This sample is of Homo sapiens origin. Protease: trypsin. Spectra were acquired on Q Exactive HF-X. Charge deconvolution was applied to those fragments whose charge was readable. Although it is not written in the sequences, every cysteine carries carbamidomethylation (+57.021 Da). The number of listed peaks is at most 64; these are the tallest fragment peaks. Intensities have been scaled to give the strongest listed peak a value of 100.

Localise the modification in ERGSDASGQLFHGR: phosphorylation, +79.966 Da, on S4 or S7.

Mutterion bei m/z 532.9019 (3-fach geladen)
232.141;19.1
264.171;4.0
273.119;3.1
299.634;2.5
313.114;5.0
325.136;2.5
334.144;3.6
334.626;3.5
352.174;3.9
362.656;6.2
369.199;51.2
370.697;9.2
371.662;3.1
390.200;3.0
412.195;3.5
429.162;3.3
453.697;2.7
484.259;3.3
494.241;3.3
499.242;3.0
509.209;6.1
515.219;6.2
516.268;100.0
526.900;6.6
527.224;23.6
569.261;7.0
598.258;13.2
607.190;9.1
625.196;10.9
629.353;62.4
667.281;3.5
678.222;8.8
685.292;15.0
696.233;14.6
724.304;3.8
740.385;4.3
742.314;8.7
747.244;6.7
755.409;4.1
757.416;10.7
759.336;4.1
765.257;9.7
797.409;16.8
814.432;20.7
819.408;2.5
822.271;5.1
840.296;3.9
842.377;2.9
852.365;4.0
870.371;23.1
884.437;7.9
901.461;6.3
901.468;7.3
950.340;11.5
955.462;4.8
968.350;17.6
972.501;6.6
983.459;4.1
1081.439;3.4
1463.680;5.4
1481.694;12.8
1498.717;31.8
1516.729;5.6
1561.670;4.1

The peptide is ERGS(ph)DASGQLFHGR, with the modification on S4. Evidence: b5 at 625.196, b6 at 696.233 and y9 at 972.501. Fits S4. Does not fit S7.

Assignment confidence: confident, 99%
Labelled peaks: y4 = 516.268, y5 = 629.353, y3 = 369.199, precursor-NH3+++ = 527.224, b9-H3PO4 = 870.371, y7 = 814.432, y2 = 232.141, b9 = 968.350, y7-NH3 = 797.409, b7-H3PO4 = 685.292, b6 = 696.233, b6-H3PO4 = 598.258, b9-H2O = 950.340, b5 = 625.196, y6 = 757.416, b7-H2O = 765.257, y6-NH3++ = 370.697, b5-H2O = 607.190, b6-H2O = 678.222, b8-H3PO4 = 742.314, y8-NH3 = 884.437, y9 = 972.501, precursor-H2O+++ = 526.900, y8 = 901.461, b8-H2O = 822.271, y6-NH3 = 740.385, b10-H3PO4 = 983.459, b8 = 840.296, y3-NH3 = 352.174, b4-H3PO4 = 412.195, b10 = 1081.439, internal SGQ = 273.119, b8-H3PO4++ = 371.662, y4-NH3 = 499.242, b6-H3PO4++ = 299.634